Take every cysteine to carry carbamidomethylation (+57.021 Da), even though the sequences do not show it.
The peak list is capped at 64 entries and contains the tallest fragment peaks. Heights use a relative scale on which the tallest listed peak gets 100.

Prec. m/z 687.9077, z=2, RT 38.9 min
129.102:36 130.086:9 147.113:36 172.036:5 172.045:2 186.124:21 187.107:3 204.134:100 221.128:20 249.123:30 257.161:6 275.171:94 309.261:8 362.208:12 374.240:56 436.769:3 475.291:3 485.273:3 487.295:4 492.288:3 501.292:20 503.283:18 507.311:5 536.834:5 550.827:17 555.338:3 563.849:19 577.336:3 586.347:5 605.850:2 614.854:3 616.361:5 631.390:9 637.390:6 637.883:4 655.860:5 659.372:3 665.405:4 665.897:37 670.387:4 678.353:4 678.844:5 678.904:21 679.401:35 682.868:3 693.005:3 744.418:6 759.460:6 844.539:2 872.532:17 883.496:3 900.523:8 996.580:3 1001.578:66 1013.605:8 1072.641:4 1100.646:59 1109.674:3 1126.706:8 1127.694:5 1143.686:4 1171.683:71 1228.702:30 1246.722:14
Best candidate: TFILRQLEVAGK (firm)
Modified residues: none
Molecular formula: C63H107N17O17
Calculated mass: 1373.8031 Da
Intensity explained: 88%
Cleavages seen: 11 of 11
Annotation: 129.102 = y1-H2O, 130.086 = y1-NH3, 147.113 = y1, 186.124 = y2-H2O, 187.107 = y2-NH3, 204.134 = y2, 221.128 = a2, 249.123 = b2, 257.161 = y3-H2O, 275.171 = y3, 362.208 = b3, 374.240 = y4, 436.769 = b7(2+), 475.291 = b4, 485.273 = y5-H2O, 492.288 = b8-H2O(2+), 501.292 = b8(2+), 503.283 = y5, 507.311 = y9(2+), 550.827 = b9(2+), 555.338 = y10-NH3(2+), 563.849 = y10(2+), 577.336 = b10-H2O(2+), 586.347 = b10(2+), 605.850 = b11-H2O(2+), 614.854 = b11(2+), 616.361 = y6, 631.390 = b5, 637.390 = y11(2+), 678.904 = p-H2O(2+), 679.401 = p-NH3(2+), 744.418 = y7, 759.460 = b6, 844.539 = a7, 872.532 = b7, 883.496 = y8-NH3, 900.523 = y8, 996.580 = y9-NH3, 1001.578 = b8, 1013.605 = y9, 1100.646 = b9, 1109.674 = y10-NH3, 1126.706 = y10, 1143.686 = a10, 1171.683 = b10, 1228.702 = b11

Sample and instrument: Sample details: run type: standard. Ions fragmented via HCD. Sample: chemically synthesised peptides.